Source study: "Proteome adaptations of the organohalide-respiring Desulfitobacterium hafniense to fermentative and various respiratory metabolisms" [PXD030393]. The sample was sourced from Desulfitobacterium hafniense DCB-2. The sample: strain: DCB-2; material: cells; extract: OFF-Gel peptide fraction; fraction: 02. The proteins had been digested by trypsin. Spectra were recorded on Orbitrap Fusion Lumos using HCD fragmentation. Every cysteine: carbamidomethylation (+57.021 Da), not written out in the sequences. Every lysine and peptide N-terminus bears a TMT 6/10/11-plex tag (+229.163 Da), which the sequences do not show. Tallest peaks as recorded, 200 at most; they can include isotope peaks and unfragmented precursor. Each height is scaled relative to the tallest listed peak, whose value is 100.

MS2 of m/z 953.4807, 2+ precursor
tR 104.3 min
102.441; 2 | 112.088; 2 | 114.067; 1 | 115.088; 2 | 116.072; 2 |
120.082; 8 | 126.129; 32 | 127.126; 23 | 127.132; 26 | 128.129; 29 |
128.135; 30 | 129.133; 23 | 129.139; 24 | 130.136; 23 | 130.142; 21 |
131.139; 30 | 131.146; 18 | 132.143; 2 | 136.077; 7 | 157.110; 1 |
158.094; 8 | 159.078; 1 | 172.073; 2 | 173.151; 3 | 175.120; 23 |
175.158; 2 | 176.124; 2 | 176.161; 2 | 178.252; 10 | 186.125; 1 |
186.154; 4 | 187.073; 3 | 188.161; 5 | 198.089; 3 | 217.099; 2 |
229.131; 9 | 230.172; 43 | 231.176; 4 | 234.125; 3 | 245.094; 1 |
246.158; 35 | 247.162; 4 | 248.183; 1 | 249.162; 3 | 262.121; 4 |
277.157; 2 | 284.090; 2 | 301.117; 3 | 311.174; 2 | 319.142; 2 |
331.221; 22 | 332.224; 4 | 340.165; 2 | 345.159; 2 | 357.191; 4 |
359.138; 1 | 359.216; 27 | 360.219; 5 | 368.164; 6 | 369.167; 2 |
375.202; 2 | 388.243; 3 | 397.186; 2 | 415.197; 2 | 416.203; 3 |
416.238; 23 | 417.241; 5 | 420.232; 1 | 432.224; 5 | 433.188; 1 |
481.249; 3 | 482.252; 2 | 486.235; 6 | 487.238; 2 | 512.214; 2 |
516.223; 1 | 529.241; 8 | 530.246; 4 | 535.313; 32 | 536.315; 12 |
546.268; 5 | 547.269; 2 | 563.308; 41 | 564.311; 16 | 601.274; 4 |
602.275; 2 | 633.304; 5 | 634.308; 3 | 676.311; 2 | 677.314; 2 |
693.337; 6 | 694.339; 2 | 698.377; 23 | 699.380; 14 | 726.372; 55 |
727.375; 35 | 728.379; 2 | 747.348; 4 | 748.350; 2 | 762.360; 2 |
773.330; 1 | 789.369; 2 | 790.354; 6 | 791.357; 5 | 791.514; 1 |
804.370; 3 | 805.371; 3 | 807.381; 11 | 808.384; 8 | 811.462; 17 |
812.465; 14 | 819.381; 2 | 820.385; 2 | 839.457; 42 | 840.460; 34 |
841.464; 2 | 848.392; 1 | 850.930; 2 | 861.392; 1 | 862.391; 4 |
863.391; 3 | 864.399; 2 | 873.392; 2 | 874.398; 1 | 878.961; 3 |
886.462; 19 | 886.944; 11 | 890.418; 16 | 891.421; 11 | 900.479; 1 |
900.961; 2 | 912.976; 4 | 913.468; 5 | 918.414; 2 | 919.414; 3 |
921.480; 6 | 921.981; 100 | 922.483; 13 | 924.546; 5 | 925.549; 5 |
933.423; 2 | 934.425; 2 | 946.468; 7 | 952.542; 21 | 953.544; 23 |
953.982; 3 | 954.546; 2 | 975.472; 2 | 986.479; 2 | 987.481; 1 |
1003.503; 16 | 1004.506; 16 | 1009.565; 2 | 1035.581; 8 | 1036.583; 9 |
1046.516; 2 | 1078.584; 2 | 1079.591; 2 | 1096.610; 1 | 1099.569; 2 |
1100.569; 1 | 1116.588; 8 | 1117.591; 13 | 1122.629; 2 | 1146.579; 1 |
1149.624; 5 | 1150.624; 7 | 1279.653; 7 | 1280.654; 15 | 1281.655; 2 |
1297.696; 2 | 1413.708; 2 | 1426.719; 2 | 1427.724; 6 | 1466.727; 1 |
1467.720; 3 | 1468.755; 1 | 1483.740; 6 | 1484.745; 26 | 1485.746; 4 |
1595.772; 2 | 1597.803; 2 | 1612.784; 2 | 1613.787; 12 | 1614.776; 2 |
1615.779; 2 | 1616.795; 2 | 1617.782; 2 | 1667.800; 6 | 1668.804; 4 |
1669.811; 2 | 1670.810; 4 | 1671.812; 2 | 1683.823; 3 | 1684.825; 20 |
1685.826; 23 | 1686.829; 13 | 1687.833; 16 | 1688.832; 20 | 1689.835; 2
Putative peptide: EGFYILM(+15.99)NFNGEAR (0.99)
Formula: C83[13C]4H129N20[15N]O25S
Monoisotopic mass: 1904.9294 Da
Mass error: +9.2 ppm
Intensity explained: 63%
Bonds covered: 12 of 13
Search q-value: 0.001
Protein match: Small ribosomal subunit protein bS6 (rpsF, B8G0J4)
Protein positions: 57-70
Protein's organism: Desulfitobacterium hafniense
Peaks accounted for:
* 112.088 = immonium R-NH3
* 120.082 = immonium F
* 126.129 = reporter ion
* 127.126 = reporter ion
* 127.132 = reporter ion
* 128.129 = reporter ion
* 128.135 = reporter ion
* 129.133 = reporter ion
* 129.139 = reporter ion
* 130.136 = reporter ion
* 130.142 = reporter ion
* 131.139 = reporter ion
* 131.146 = reporter ion
* 132.143 = reporter ion isotope
* 136.077 = immonium Y
* 157.110 = y(1)-H2O
* 158.094 = y(1)-NH3
* 175.120 = y(1)
* 176.124 = y(1) isotope
* 229.131 = y(2)-NH3
* 230.172 = cleaved tag
* 231.176 = cleaved tag isotope
* 246.158 = y(2)
* 247.162 = y(2) isotope
* 301.117 = int. NGE
* 319.142 = int. FNG
* 331.221 = a(1)
* 332.224 = a(1) isotope
* 357.191 = y(3)-H2O
* 359.216 = b(1)
* 360.219 = b(1) isotope
* 368.164 = int. GFY
* 369.167 = int. GFY isotope
* 375.202 = y(3)
* 388.243 = a(2)
* 415.197 = y(4)-NH3
* 416.238 = b(2)
* 417.241 = b(2) isotope
* 432.224 = y(4)
* 433.188 = int. NFNG
* 481.249 = int. GFYI
* 529.241 = y(5)-NH3
* 530.246 = y(5)-NH3 isotope
* 535.313 = a(3)
* 536.315 = a(3) isotope
* 546.268 = y(5)
* 547.269 = y(5) isotope
* 563.308 = b(3)
* 564.311 = b(3) isotope
* 676.311 = y(6)-NH3
* 677.314 = y(6)-NH3 isotope
* 693.337 = y(6)
* 694.339 = y(6) isotope
* 698.377 = a(4)
* 699.380 = a(4) isotope
* 726.372 = b(4)
* 727.375 = b(4) isotope
* 728.379 = b(4) 2nd isotope
* 789.369 = y(7)-H2O
* 790.354 = y(7)-NH3
* 791.357 = y(7)-NH3 isotope
* 807.381 = y(7)
* 808.384 = y(7) isotope
* 811.462 = a(5)
* 812.465 = a(5) isotope
* 839.457 = b(5)
* 840.460 = b(5) isotope
* 841.464 = b(5) 2nd isotope
* 890.418 = y(8)-CH4SO
* 891.421 = y(8)-CH4SO isotope
* 921.480 = precursor-CH4SO(2+)
* 1003.503 = y(9)-CH4SO
* 1004.506 = y(9)-CH4SO isotope
* 1035.581 = b(7)-CH4SO
* 1036.583 = b(7)-CH4SO isotope
* 1099.569 = b(7)
* 1100.569 = b(7) isotope
* 1116.588 = y(10)-CH4SO
* 1149.624 = b(8)-CH4SO
* 1279.653 = y(11)-CH4SO
* 1426.719 = y(12)-CH4SO
* 1483.740 = y(13)-CH4SO